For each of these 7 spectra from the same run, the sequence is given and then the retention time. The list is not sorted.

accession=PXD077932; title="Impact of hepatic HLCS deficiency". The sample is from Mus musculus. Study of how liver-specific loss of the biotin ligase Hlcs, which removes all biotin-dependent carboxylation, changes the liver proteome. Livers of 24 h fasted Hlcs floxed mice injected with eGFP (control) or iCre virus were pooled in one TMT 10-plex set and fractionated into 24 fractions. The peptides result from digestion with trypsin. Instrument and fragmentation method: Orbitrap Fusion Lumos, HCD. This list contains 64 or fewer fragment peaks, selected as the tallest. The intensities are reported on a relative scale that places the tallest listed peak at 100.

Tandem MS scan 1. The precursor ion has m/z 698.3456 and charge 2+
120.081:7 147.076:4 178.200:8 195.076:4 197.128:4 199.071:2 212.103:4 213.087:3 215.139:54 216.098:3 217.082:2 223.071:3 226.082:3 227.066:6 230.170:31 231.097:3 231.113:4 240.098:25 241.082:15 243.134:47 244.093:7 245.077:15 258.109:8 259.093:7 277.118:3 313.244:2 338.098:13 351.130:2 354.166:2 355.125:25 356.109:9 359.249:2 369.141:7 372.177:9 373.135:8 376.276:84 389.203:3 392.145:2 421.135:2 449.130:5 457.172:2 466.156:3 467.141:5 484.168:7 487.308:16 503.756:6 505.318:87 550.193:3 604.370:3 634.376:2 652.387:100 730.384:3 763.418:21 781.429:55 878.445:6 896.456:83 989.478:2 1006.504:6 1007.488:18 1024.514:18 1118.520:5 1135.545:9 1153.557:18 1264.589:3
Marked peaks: 120.081 = imm(F), 215.139 = a2, 216.098 = internal QD-CO, 217.082 = internal DE-CO, 227.066 = internal DE-H2O, 230.170 = cleaved tag, 231.097 = internal EE-CO, 240.098 = internal EQ-H2O, 241.082 = internal EE-H2O, 243.134 = b2, 244.093 = internal QD, 245.077 = internal DE, 258.109 = internal EQ, 259.093 = internal EE, 277.118 = internal EF, 354.166 = b3-H2O, 355.125 = internal EQD-H2O, 359.249 = y1-NH3, 372.177 = b3, 373.135 = internal EQD, 376.276 = y1, 392.145 = internal DEF, 487.308 = y2-H2O, 503.756 = y6-H2O(2+), 505.318 = y2, 634.376 = y3-H2O, 652.387 = y3, 763.418 = y4-H2O, 781.429 = y4, 878.445 = y5-H2O, 896.456 = y5, 1006.504 = y6-H2O, 1007.488 = y6-NH3, 1024.514 = y6, 1135.545 = y7-H2O, 1153.557 = y7, 1264.589 = y8-H2O
Suggested sequence: LEEQDEFEK(tmt)
Confidence: high
Retention time: 40.8 min

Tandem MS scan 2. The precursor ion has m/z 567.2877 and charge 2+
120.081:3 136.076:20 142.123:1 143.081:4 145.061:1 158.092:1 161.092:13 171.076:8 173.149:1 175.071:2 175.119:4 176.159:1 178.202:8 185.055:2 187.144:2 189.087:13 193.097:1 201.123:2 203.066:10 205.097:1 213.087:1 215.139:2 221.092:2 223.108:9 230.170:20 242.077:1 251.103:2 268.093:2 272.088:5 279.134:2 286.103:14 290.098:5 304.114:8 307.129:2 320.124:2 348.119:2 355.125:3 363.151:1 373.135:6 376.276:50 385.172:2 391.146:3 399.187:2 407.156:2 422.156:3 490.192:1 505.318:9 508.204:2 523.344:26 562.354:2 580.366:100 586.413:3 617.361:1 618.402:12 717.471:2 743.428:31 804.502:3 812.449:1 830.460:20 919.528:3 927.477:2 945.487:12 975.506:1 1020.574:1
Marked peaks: 120.081 = imm(F), 136.076 = imm(Y), 161.092 = a2, 171.076 = b2-H2O, 175.071 = internal SD-CO, 185.055 = internal SD-H2O, 189.087 = b2, 193.097 = internal YG-CO, 203.066 = internal SD, 205.097 = internal GF, 221.092 = internal YG, 223.108 = internal SY-CO, 230.170 = cleaved tag, 251.103 = internal SY, 272.088 = internal SDS-H2O, 286.103 = b3-H2O, 290.098 = internal SDS, 304.114 = b3, 363.151 = a4, 373.135 = b4-H2O, 376.276 = y1, 391.146 = b4, 523.344 = y2, 562.354 = y3-H2O, 580.366 = y3, 743.428 = y4, 812.449 = y5-H2O, 830.460 = y5, 927.477 = y6-H2O, 945.487 = y6
Suggested sequence: TSDSYGFK(tmt)
Confidence: high
Retention time: 38.4 min

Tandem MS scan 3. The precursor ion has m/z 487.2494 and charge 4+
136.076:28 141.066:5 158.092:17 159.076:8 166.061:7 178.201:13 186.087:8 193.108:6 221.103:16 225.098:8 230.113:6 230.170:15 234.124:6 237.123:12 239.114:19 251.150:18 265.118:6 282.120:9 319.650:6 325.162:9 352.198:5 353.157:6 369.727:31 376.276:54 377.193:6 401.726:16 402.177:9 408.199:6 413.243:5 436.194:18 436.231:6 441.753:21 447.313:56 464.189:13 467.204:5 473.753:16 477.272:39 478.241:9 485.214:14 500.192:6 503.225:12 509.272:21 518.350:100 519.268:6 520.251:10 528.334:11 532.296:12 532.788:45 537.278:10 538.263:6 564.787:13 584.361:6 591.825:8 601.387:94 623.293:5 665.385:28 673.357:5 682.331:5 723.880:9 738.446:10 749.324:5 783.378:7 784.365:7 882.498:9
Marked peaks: 136.076 = imm(Y), 158.092 = a2, 186.087 = b2, 221.103 = internal HT-H2O, 225.098 = internal SH, 230.113 = internal TQ, 230.170 = cleaved tag, 237.123 = internal TY-CO, 239.114 = internal HT, 251.150 = internal IH, 265.118 = internal TY, 282.120 = internal GSH, 352.198 = internal IHT, 353.157 = internal AGSH, 369.727 = y5-CH4SO(2+), 376.276 = y1, 401.726 = y5(2+), 402.177 = internal HTY, 436.231 = b4, 441.753 = y7-CH4SO(2+), 447.313 = y2, 473.753 = y7(2+), 477.272 = y8-CH4SO(2+), 503.225 = internal HTYT, 509.272 = y8(2+), 518.350 = y3, 519.268 = b5-H2O, 520.251 = b5-NH3, 537.278 = b5, 564.787 = y9-NH3(2+), 601.387 = y4-CH4SO, 665.385 = y4, 682.331 = b6-H2O, 738.446 = y5-CH4SO, 783.378 = b7-H2O, 784.365 = b7-NH3, 882.498 = y7-CH4SO
Suggested sequence: NAIHTYTQAGSHM(ox)AAK(tmt)
Confidence: high
Retention time: 23.5 min

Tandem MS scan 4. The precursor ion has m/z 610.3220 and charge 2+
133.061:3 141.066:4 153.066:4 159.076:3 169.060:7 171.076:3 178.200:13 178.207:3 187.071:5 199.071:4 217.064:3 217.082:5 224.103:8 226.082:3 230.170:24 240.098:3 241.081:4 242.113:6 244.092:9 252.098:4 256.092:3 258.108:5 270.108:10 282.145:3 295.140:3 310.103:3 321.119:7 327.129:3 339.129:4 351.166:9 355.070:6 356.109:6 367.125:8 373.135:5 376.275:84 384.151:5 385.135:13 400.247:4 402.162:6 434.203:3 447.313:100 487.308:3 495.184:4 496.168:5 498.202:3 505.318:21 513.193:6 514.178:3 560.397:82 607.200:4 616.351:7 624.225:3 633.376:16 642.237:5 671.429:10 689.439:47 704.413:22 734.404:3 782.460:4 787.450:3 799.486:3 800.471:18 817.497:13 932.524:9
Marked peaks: 159.076 = a2, 169.060 = b2-H2O, 187.071 = b2, 199.071 = internal TD-H2O, 217.082 = internal TD, 230.170 = cleaved tag, 240.098 = internal QE-H2O, 244.092 = internal DQ, 258.108 = internal QE, 270.108 = b3-H2O, 373.135 = internal DQE, 376.275 = y1, 385.135 = b4-H2O, 400.247 = y5-H2O(2+), 402.162 = internal GTDQ, 447.313 = y2, 513.193 = b5-H2O, 514.178 = b5-NH3, 560.397 = y3, 642.237 = b6-H2O, 671.429 = y4-H2O, 689.439 = y4, 799.486 = y5-H2O, 800.471 = y5-NH3, 817.497 = y5, 932.524 = y6
Suggested sequence: EGTDQELAK(tmt)
Confidence: high
Retention time: 26.7 min

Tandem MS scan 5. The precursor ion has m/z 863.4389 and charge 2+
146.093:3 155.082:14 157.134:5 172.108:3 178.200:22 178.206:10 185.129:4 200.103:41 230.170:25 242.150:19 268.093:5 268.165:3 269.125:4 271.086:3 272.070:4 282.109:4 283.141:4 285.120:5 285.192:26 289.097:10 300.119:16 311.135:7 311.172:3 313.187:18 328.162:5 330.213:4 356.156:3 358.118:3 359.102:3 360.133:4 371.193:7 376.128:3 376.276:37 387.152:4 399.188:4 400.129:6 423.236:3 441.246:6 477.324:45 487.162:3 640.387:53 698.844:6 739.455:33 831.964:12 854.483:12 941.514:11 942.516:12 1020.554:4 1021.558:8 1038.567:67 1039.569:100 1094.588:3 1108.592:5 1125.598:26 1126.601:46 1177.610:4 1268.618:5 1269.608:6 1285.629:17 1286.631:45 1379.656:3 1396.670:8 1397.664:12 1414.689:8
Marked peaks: 157.134 = internal AL-CO, 172.108 = a3, 185.129 = internal AL, 200.103 = b3, 230.170 = cleaved tag, 242.150 = internal LQ, 282.109 = internal PSD-H2O, 285.192 = a4, 289.097 = internal QC(cam), 300.119 = internal PSD, 313.187 = b4, 358.118 = internal QC(cam)S-H2O, 376.128 = internal QC(cam)S, 376.276 = y1, 387.152 = internal SPSD, 399.188 = internal PSDV, 423.236 = b5-H2O, 441.246 = b5, 477.324 = y2, 640.387 = y3, 739.455 = y4, 854.483 = y5, 941.514 = y6, 942.516 = y6 isotope, 1020.554 = y7-H2O, 1038.567 = y7, 1125.598 = y8, 1285.629 = y9, 1396.670 = y10-NH3, 1397.664 = y10-NH3 isotope
Suggested sequence: AGALQC(cam)SPSDVYTK(tmt)
Confidence: high
Retention time: 43.1 min

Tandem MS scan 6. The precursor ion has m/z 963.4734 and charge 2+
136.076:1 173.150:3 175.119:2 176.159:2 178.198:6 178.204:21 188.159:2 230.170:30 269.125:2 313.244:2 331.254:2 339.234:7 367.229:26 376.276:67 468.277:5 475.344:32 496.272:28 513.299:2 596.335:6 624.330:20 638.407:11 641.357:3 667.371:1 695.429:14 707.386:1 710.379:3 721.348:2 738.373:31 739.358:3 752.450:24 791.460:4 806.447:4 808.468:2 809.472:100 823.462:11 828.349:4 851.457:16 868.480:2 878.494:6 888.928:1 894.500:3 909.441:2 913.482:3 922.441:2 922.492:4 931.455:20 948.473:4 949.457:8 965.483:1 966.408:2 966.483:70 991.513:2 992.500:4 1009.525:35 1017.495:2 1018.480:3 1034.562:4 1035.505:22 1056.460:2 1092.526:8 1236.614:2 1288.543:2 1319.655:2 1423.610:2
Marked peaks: 136.076 = imm(Y), 230.170 = cleaved tag, 339.234 = a1, 367.229 = b1, 376.276 = y1, 468.277 = a2, 475.344 = y2, 496.272 = b2, 596.335 = a3, 624.330 = b3, 638.407 = y3, 695.429 = y4, 710.379 = a4, 721.348 = b4-NH3, 738.373 = b4, 752.450 = y5, 809.472 = y6, 823.462 = a5, 851.457 = b5, 948.473 = b6-H2O, 949.457 = b6-NH3, 966.483 = b6, 1288.543 = b10
Suggested sequence: (tmt)-HEQNIDC(triox)GGGYVK(tmt)
Confidence: fairly high
Retention time: 40.0 min

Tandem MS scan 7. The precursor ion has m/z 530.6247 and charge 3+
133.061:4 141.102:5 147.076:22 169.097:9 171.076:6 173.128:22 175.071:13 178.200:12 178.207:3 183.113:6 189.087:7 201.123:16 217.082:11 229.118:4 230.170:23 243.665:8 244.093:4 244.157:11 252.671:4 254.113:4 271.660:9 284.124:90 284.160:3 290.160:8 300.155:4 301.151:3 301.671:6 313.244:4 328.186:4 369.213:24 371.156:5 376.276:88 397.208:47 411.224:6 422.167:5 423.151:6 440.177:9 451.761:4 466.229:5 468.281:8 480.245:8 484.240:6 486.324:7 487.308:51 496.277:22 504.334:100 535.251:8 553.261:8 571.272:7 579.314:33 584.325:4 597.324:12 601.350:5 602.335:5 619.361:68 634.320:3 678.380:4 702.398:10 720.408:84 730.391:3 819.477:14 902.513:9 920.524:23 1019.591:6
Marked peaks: 141.102 = internal PA-CO, 147.076 = a2, 169.097 = internal PA, 173.128 = internal VT-CO, 175.071 = b2, 183.113 = internal VT-H2O, 189.087 = internal TD-CO, 201.123 = internal VT, 217.082 = internal TD, 229.118 = internal DL, 230.170 = cleaved tag, 244.093 = internal DQ, 244.157 = y2-NH3(2+), 252.671 = y2(2+), 254.113 = b3-H2O, 284.124 = internal PAD, 300.155 = internal ADL, 301.671 = y3-NH3(2+), 328.186 = internal DLV, 371.156 = internal SPAD, 376.276 = y1, 397.208 = internal PADL, 440.177 = b5-H2O, 451.761 = y6-H2O(2+), 486.324 = y2-H2O, 487.308 = y2-NH3, 496.277 = internal PADLV, 504.334 = y2, 553.261 = b6-H2O, 571.272 = b6, 597.324 = internal PADLVT, 601.350 = y3-H2O, 602.335 = y3-NH3, 619.361 = y3, 702.398 = y4-H2O, 720.408 = y4, 819.477 = y5, 902.513 = y6-H2O, 920.524 = y6, 1019.591 = y7
Suggested sequence: SSPADLVTVTDQK(tmt)
Confidence: high
Retention time: 53.8 min